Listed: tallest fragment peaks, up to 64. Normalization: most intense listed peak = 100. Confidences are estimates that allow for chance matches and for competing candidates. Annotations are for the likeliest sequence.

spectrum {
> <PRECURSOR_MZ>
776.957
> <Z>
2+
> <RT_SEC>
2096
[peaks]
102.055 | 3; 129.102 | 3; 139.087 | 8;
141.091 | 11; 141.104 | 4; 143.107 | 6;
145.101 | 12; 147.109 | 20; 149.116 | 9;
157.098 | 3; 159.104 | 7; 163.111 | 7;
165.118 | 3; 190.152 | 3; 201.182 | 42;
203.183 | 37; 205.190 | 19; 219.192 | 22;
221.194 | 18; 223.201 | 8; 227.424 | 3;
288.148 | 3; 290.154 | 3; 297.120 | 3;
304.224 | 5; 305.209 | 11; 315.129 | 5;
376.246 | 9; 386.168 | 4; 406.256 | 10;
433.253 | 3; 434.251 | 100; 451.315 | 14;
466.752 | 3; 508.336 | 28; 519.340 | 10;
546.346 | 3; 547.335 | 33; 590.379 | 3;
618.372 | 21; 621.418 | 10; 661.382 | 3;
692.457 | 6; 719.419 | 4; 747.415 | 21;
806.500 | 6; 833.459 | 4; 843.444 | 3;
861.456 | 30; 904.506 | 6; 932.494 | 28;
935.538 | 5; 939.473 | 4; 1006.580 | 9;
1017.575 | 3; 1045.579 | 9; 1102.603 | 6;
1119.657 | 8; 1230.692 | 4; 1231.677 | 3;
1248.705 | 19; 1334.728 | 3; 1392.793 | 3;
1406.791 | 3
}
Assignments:
m/z 102.06: immonium E
m/z 297.12: internal AEN-H2O
m/z 305.21: whole tag
m/z 315.13: internal AEN
m/z 386.17: internal AENA
m/z 406.26: a(1)
m/z 434.25: b(1)
m/z 451.32: y(1)
m/z 508.34: y(2)
m/z 519.34: a(2)
m/z 547.34: b(2)
m/z 590.38: a(3)
m/z 618.37: b(3)
m/z 621.42: y(3)
m/z 692.46: y(4)
m/z 719.42: a(4)
m/z 747.42: b(4)
m/z 806.50: y(5)
m/z 833.46: a(5)
m/z 843.44: b(5)-H2O
m/z 861.46: b(5)
m/z 932.49: b(6)
m/z 935.54: y(6)
m/z 1006.58: y(7)
m/z 1017.58: a(7)
m/z 1045.58: b(7)
m/z 1102.60: b(8)
m/z 1119.66: y(8)
Peptide call: [+304.2054]-EIAENALGK[+304.2054] (prob. 99%)
Calculated mass: 1551.9082 Da; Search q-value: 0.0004; Order not fixed by the main ion series: none

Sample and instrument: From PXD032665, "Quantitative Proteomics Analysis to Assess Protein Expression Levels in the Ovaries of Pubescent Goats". The sample was obtained from Capra hircus. Experimental condition: strain: Anhui white goat; material: ovary; itraq mix: prepubertal and pubertal ovaries. The digest was prepared with trypsin. These spectra were measured on Q Exactive HF.